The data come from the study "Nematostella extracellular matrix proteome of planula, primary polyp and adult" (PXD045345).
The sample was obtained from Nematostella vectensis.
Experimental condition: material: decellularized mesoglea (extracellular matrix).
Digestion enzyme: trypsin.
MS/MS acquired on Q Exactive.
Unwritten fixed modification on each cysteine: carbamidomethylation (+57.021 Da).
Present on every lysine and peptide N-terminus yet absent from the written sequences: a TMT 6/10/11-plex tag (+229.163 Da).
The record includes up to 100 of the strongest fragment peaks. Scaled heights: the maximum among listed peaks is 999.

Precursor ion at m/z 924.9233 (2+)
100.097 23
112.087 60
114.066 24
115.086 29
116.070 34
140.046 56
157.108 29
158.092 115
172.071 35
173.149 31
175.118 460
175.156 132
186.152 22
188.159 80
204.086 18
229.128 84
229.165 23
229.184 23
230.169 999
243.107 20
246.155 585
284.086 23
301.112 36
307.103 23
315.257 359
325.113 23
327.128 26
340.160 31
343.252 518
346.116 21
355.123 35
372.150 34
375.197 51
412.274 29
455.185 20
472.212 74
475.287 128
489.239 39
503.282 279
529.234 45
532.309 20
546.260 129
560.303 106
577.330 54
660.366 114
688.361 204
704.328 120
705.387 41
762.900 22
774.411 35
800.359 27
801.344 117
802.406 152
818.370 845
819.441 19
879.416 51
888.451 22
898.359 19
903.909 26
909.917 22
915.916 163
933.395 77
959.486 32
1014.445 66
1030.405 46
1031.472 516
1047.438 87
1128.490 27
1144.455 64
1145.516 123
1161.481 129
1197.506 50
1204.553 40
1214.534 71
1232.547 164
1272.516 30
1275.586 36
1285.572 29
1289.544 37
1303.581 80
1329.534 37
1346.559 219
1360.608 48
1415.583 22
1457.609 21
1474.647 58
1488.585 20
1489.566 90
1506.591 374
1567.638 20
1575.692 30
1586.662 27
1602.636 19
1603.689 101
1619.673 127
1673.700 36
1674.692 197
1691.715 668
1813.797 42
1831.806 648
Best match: LCGQNNDNSAGNEAR (confidence 99%)
Modified residues: only the fixed ones
Chemical formula: C68[13C]4H118N25[15N]O29S
Share of listed intensity explained: 75%
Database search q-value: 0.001
Protein match: Fibrinogen C-terminal domain-containing protein (NEMVEDRAFT_v1g248548, A7T1U4)
Organism: Nematostella vectensis
Precursor neutral mass: 1847.832 Da
Peptide ends: one end was not made by the enzyme
Stretches of unproven order: none
What each peak is:
175.118	y1
246.155	y2
375.197	y3
489.239	y4
546.260	y5
704.328	y7
818.370	y8
933.395	y9
1047.438	y10
1161.481	y11
1289.544	y12
1346.559	y13
1506.591	y14
343.252	b1
503.282	b2
560.303	b3
688.361	b4
802.406	b5
1031.472	b7
1145.516	b8
1232.547	b9
1303.581	b10
1360.608	b11
1474.647	b12
1603.689	b13
157.108	y1-H2O
158.092	y1-NH3
229.128	y2-NH3
472.212	y4-NH3
529.234	y5-NH3
800.359	y8-H2O
801.344	y8-NH3
1030.405	y10-NH3
1144.455	y11-NH3
1272.516	y12-NH3
1329.534	y13-NH3
1488.585	y14-H2O
1489.566	y14-NH3
1014.445	b7-NH3
1128.490	b8-NH3
1214.534	b9-H2O
1285.572	b10-H2O
1457.609	b12-NH3
1586.662	b13-NH3
315.257	a1
475.287	a2
532.309	a3
660.366	a4
774.411	a5
1204.553	a9
1275.586	a10
1575.692	a13
915.916	p-H2O++
172.071	GN internal
243.107	QN internal
301.112	GNE internal
346.116	CGQ internal
372.150	AGNE internal
112.087	immonium R-NH3
230.169	tag ion